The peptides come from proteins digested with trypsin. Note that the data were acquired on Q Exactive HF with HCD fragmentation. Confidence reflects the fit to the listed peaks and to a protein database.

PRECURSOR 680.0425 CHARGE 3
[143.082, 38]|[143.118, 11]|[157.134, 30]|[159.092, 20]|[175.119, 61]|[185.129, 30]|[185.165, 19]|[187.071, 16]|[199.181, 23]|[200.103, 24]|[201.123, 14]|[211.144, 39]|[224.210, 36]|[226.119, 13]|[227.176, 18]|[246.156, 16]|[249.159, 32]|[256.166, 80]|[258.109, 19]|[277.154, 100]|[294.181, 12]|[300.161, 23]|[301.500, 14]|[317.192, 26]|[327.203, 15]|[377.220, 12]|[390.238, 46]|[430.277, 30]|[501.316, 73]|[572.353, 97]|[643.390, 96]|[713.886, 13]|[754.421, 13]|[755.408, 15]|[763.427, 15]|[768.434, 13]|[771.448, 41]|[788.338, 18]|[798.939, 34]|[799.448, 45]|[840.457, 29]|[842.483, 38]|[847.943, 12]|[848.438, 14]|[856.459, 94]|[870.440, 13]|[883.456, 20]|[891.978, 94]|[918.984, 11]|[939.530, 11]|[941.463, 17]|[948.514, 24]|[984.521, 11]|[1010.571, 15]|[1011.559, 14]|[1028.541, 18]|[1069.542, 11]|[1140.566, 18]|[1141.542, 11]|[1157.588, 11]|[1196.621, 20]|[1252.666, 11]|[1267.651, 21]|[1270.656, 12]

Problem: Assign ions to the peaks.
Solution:
y1+ 175.119
y2+ 246.156
y3+ 317.192
y4+ 430.277
y5+ 501.316
y6+ 572.353
y7+ 643.390
y8+ 771.448
y9+ 842.483
y11+ 1028.541
y12+ 1157.588
y13+ 1270.656
y14++ 713.886
y15++ 763.427
y16++ 798.939
y17++ 856.459
y18++ 891.978
y19++ 948.514
b2+ 143.082
b3+ 256.166
b4+ 327.203
b8+ 768.434
b10+ 1010.571
b12+ 1196.621
b13+ 1267.651
y3-NH3+ 300.161
y8-NH3+ 754.421
y12-NH3+ 1140.566
y13-H2O+ 1252.666
y17-NH3++ 847.943
y18-NH3++ 883.456
internal-AL-CO 157.134
internal-AL 185.129
internal-AD 187.071
internal-AQ 200.103
internal-ADA 258.109
y16++ iso1 799.448
y17-NH3++ iso1 848.438

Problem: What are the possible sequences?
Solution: AALADAVRIEGEAQAAAIAAR
Confidence in the match: confident